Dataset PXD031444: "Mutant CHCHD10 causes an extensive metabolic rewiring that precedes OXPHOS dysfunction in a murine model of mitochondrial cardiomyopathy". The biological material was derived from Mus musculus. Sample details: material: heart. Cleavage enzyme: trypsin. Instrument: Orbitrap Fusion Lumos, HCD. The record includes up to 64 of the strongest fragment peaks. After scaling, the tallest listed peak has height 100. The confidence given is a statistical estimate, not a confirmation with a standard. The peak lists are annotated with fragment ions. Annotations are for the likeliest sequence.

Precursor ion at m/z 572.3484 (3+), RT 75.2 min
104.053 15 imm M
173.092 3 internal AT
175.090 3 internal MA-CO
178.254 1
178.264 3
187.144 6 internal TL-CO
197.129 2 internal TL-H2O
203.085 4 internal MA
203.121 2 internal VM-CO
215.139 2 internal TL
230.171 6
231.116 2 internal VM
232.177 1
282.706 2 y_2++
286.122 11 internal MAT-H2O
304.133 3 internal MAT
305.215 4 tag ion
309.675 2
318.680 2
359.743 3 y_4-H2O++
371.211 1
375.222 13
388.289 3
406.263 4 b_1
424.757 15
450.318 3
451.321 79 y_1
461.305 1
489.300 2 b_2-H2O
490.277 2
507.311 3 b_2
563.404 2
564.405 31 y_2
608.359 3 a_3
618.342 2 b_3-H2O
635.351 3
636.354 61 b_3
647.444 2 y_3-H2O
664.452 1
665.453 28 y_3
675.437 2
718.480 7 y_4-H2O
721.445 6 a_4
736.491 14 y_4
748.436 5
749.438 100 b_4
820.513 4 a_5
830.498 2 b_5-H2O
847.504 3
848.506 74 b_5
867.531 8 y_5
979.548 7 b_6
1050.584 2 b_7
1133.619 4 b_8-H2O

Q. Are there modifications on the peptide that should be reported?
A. Yes. Modification(s): a TMTpro tag on the N-terminus and a TMTpro tag on K10.

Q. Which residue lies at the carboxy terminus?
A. Lysine (K)

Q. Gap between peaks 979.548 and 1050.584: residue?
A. Observed difference: 71.036. Matching residue: alanine (A). Residue mass: 71.037.

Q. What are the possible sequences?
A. [+304.2071]-TTELVMATLK[+304.2071]
Certainty: 0.99

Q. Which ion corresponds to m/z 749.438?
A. m/z 749.438 = b_4; the first 4 residues (TTEL), charge 1+.